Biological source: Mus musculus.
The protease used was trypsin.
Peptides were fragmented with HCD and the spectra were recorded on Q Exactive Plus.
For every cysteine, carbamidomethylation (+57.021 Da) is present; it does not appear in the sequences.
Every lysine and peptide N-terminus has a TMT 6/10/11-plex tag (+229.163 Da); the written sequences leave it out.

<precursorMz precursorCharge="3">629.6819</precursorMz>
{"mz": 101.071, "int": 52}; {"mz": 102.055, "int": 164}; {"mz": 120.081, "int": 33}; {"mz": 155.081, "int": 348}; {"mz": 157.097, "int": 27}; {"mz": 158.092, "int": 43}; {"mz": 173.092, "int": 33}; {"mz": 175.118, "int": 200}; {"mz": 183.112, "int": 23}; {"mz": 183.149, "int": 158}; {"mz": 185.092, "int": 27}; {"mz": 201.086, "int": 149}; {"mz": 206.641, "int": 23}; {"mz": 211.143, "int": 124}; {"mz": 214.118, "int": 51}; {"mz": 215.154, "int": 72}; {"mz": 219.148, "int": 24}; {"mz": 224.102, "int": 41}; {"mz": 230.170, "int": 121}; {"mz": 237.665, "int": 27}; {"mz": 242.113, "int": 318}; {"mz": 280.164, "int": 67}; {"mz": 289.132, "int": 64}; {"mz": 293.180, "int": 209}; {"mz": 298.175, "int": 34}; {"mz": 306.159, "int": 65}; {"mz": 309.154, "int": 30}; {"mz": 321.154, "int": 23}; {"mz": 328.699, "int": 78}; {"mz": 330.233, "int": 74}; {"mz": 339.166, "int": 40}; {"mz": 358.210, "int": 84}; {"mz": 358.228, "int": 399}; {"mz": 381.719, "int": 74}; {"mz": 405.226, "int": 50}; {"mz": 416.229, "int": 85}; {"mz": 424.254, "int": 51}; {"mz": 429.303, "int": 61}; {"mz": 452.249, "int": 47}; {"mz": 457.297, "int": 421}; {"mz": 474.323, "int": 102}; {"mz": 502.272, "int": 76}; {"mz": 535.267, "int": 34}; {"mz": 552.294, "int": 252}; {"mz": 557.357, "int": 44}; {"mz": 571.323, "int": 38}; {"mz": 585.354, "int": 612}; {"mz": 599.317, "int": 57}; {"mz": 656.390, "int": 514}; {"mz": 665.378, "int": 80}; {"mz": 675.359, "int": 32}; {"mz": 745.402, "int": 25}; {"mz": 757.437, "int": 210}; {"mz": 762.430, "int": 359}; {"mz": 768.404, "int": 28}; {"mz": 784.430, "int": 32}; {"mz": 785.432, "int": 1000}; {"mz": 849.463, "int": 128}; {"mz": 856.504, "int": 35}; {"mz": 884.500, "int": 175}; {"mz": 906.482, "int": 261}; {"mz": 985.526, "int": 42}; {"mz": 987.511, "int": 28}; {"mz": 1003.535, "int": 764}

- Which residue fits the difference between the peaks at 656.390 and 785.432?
  They sit 129.042 apart, and that matches glutamate (E) (residue mass 129.043).

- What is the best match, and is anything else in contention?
  QVQAEVPGSPIFVMR
Est. probability: 99%
Next best: none

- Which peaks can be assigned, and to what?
  175.118	y1
306.159	y2
405.226	y3
552.294	y4
665.378	y5
762.430	y6
381.719	y6²⁺
849.463	y7
906.482	y8
1003.535	y9
502.272	y9²⁺
358.228	b1
457.297	b2
585.354	b3
656.390	b4
785.432	b5
884.500	b6
158.092	y1-NH3
289.132	y2-NH3
535.267	y4-NH3
745.402	y6-NH3
416.229	y7-H2O²⁺
985.526	y9-H2O
768.404	b5-NH3
330.233	a1
429.303	a2
557.357	a3
757.437	a5
856.504	a6
155.081	int(PG)
157.097	int(SP-CO)
173.092	int(AE-CO)
183.149	int(PI-CO)
185.092	int(SP)
201.086	int(AE)
211.143	int(PI)
224.102	int(PGS-H2O)
242.113	int(PGS)
280.164	int(SPI-H2O)
298.175	int(SPI)
339.166	int(PGSP)
358.210	int(PIF)
452.249	int(PGSPI)
599.317	int(PGSPIF)
101.071	imm(Q)
102.055	imm(E)
120.081	imm(F)
230.170	tag ion

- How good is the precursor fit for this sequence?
  The calculated m/z is 629.6835, so the error is -2.6 ppm.

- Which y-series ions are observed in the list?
  y1, y2, y3, y4, y5, y6, y7, y8 and y9.

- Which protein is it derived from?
  Acetyl-CoA carboxylase 1 (Acaca, Q5SWU9), residues 335 to 349.

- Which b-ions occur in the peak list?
  b1, b2, b3, b4, b5 and b6.